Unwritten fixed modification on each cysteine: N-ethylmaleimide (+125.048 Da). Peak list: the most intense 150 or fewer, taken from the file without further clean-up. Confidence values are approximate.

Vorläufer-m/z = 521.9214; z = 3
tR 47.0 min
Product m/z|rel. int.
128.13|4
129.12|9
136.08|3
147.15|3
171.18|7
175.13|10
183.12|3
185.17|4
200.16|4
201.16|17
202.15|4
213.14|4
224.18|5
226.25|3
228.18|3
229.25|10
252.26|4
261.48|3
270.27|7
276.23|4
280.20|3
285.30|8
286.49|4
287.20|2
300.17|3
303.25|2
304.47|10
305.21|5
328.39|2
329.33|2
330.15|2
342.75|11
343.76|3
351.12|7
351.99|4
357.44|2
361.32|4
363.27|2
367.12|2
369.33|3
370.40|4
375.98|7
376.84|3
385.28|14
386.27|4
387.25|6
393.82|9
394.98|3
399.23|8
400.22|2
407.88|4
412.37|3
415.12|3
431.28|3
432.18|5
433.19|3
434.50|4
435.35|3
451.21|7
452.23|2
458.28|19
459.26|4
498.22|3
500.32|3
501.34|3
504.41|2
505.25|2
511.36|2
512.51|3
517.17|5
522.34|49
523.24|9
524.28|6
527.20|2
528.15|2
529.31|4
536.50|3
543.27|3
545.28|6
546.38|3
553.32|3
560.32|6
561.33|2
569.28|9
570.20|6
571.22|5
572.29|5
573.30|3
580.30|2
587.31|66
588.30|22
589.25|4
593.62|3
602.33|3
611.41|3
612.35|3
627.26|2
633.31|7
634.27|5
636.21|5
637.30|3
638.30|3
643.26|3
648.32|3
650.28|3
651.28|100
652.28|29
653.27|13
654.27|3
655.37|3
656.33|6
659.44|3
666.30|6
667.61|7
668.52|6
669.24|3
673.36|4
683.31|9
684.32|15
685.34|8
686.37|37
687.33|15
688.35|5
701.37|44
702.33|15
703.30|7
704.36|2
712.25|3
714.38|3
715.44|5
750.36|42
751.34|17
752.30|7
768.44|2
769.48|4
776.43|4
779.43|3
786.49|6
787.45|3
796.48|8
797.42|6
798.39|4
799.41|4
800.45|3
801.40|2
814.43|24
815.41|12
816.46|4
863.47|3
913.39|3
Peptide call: [Acetyl]-VKEGMNIVEAM[Oxidation]ER 90%
Mods: acetylation on the N-terminus and oxidation on M11; Elemental formula: C64H110N18O23S2; Mass error: -0.6 ppm; Share of listed intensity explained: 44%; Cleavages seen: 8 of 12; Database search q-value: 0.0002
Fragment assignments: y1 +R = 175.13, y3 +M[Oxidation]E = 451.21, y5 +EA = 651.28, y6 +V = 750.36, y7 +I = 863.47, b2 +[Acetyl]-VK = 270.27, b3 +E = 399.23, b5 +GM = 587.31, b6 +N = 701.37, b7 +I = 814.43, b5-H2O = 569.28, b6-H2O = 683.31, b6-NH3 = 684.32, b12-H2O^2 = 686.37, b3 isotope = 400.22, y3 isotope = 452.23, b5 isotope = 588.30, y5 isotope = 652.28, b6-NH3 isotope = 685.34, b6 isotope = 702.33, y6 isotope = 751.34, b7 isotope = 815.41

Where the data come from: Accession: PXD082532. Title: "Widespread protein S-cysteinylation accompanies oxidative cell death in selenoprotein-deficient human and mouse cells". Organisms in this study: Homo sapiens and Mus musculus. Recorded for this sample: extract: in-gel tryptic digest. Protease: trypsin. MS/MS on Orbitrap Fusion Lumos, fragmentation by HCD. Low-resolution MS/MS; allow 0.5 m/z on fragment masses.